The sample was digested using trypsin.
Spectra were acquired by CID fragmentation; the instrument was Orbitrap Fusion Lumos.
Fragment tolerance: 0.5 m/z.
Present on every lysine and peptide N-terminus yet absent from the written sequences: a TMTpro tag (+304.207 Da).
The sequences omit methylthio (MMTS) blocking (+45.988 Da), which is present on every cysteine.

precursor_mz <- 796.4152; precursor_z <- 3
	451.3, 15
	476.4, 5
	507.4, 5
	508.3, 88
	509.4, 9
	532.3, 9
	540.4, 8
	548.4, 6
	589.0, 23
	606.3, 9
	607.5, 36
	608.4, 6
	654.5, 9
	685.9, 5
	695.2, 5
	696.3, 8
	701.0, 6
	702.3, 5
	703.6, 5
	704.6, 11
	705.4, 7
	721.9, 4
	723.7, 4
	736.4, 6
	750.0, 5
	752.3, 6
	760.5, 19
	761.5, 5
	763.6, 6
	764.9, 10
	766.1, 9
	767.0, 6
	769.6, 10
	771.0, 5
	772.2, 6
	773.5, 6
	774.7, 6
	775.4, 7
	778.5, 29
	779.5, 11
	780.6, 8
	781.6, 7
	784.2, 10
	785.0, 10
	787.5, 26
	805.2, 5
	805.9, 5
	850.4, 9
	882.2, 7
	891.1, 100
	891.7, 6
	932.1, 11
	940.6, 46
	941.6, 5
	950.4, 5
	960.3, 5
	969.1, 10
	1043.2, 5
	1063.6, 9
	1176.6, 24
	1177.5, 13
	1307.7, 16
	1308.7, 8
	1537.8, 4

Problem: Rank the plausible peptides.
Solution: VNDSDDLIMTENEVGK [very high]

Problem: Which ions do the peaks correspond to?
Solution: 451.3 [y1]; 508.3 [y2]; 607.5 [y3]; 736.4 [y4]; 850.4 [y5]; 606.3 [y8++]; 950.4 [b6]; 1176.6 [b8]; 589.0 [b8++]; 1307.7 [b9]; 1537.8 [b11]; 769.6 [b11++]; 891.1 [b13++]; 940.6 [b14++]; 969.1 [b15++]; 702.3 [b4-H2O]; 760.5 [b11-H2O++]; 1063.6 [b7 or y7-NH3]; 509.4 [y2 13C]; 608.4 [y3 13C]; 1177.5 [b8 13C]; 1308.7 [b9 13C]

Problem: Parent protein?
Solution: Death-inducer obliterator 1 (DIDO1, Q9BTC0), residues 686 to 701.